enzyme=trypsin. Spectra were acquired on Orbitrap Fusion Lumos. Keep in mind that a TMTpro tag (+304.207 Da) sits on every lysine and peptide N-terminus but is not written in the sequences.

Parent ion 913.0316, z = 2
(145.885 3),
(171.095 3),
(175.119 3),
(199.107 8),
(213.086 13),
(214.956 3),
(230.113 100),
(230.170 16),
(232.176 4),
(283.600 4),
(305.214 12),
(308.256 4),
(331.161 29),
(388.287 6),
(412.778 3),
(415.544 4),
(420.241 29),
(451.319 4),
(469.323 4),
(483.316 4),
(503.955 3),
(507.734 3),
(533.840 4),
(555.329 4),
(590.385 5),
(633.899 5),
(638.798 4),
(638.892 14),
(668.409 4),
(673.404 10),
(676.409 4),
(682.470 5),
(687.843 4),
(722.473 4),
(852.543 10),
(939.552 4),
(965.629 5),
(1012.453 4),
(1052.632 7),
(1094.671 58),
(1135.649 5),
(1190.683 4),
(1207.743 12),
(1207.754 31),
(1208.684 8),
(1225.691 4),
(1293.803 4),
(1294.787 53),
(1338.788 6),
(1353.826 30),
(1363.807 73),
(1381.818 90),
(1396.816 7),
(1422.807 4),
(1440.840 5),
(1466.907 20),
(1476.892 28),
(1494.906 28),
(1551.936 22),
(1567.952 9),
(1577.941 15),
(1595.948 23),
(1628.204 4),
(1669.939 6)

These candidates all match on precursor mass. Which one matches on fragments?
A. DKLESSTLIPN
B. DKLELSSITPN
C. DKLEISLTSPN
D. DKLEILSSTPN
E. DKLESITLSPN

Pick B, DKLELSSITPN. A count of matched b and y ions gives 6 for A, 11 for B, 8 for C, 9 for D and 7 for E.

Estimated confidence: 0.99
Peak labels:
  230.113 y2
  1381.818 b7
  1363.807 b7-H2O
  1094.671 b4
  1294.787 b6
  1207.754 b5
  1353.826 a7
  420.241 b1
  331.161 y3
  1476.892 b8-H2O
  1494.906 b8
  1595.948 b9
  1466.907 a8
  1577.941 b9-H2O
  638.892 b6-H2O 2+
  213.086 y2-NH3
  305.214 cleaved tag
  852.543 b2
  1567.952 a9
  199.107 internal TP
  965.629 b3